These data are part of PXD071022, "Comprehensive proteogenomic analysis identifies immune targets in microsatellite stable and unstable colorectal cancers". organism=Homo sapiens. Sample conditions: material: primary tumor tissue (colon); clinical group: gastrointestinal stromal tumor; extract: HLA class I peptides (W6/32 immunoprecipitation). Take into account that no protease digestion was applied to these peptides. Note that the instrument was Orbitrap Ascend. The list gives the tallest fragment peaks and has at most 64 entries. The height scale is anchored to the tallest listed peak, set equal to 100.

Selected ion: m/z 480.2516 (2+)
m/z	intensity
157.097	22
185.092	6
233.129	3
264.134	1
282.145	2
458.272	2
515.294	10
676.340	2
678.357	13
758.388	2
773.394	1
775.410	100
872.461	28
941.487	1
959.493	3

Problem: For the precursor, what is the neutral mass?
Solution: Computed: 958.489 Da. Method: (m/z − 1.00728) × 2.

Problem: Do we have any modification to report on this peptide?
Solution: Nope.

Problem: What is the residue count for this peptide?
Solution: 9 residues long.

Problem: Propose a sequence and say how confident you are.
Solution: SPPYGPRSV - 99%

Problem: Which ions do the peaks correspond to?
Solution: y4 458.272, y5 515.294, y6 678.357, y7 775.410, y8 872.461, b2 185.092, b3 282.145, y7-NH3 758.388, b3-H2O 264.134, a2 157.097, p 959.493

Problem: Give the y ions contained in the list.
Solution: y4, y5, y6, y7 and y8.

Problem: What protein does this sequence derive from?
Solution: Cell cycle progression protein 1 (CCPG1, Q9ULG6), residues 739 to 747.

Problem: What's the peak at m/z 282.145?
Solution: The peak at m/z 282.145 belongs to b3, i.e. the first 3 residues (SPP), charge 1+.

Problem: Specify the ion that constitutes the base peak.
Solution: Peak at m/z 775.410, assigned y7: the last 7 residues (PYGPRSV), charge 1+.